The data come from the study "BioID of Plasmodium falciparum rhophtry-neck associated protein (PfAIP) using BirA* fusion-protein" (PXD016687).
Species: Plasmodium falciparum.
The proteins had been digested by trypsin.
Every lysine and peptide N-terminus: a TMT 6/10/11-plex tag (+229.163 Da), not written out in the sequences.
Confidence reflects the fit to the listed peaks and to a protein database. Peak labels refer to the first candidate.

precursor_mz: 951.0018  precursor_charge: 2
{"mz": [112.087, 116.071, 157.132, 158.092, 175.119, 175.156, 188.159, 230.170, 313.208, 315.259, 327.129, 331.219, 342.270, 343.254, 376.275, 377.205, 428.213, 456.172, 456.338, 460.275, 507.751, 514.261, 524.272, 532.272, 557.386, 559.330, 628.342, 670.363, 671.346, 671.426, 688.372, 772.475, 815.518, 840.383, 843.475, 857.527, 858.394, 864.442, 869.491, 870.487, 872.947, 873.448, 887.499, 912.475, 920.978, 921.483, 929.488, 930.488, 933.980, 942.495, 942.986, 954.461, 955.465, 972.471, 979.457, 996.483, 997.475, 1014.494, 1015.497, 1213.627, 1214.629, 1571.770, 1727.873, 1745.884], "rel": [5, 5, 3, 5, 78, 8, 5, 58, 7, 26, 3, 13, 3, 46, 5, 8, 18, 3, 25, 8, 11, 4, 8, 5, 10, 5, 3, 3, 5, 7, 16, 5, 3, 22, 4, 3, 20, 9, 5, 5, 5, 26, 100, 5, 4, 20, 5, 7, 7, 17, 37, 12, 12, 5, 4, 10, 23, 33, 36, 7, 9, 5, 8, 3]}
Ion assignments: {"887.499": "b6", "175.119": "y1", "230.170": "tag ion", "343.254": "b1", "1015.497": "y8 isotope", "1014.494": "y8", "315.259": "a1", "456.338": "b2", "997.475": "y8-NH3", "688.372": "y5", "331.219": "y2", "507.751": "y8²⁺", "557.386": "b3", "996.483": "y8-H2O", "1214.629": "b9 isotope", "1213.627": "b9", "313.208": "y2-H2O", "671.426": "b4", "772.475": "b5", "671.346": "y5-NH3", "869.491": "b6-H2O", "112.087": "Imm-R-NH3", "158.092": "y1-NH3", "559.330": "y4", "514.261": "int(EVER)", "456.172": "int(PNDE)", "327.129": "int(DPN)", "670.363": "y5-H2O"}
Suggested sequence: ILTNTDPNDEVERR (confident)
Calculated mass: 1899.9853 Da | Matched intensity: 63% | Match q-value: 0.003 | Protein: Glycophorin-binding protein 130 (GBP130, Q8I6U8) | Protein's organism: Plasmodium falciparum | Neutral mass: 1899.989 Da | Residues the ladder does not order: P7-D9, V11-E12